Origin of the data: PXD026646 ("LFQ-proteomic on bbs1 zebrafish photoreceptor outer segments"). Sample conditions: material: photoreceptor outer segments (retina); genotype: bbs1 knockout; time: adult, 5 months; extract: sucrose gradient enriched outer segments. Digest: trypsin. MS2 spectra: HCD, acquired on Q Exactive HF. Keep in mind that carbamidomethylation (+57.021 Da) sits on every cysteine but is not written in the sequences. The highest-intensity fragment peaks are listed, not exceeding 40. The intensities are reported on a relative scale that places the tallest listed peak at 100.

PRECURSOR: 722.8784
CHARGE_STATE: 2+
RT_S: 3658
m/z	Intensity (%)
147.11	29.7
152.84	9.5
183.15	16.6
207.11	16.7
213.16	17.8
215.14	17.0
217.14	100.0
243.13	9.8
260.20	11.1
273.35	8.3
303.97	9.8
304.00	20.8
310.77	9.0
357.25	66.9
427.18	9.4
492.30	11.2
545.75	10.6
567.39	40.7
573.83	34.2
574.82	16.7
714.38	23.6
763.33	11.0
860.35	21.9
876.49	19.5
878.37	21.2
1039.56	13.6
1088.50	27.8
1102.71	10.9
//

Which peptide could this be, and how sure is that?
ELYYHGDPIPIK
Est. probability: 0.99

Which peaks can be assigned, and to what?
147.11 y1+, 260.20 y2+, 357.25 y3+, 567.39 y5+, 876.49 y8+, 1039.56 y9+, 243.13 b2+, 763.33 b6+, 878.37 b7+, 1088.50 b9+, 860.35 b7-H2O+, 215.14 a2+

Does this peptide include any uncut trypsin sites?
No, none.

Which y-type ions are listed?
y1, y2, y3, y5, y8 and y9.

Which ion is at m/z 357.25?
The m/z 357.25 peak is y3+, meaning the last 3 residues (PIK), charge 1+.

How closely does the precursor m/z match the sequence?
Using the theoretical m/z of 722.8772, one obtains an error of +1.7 ppm.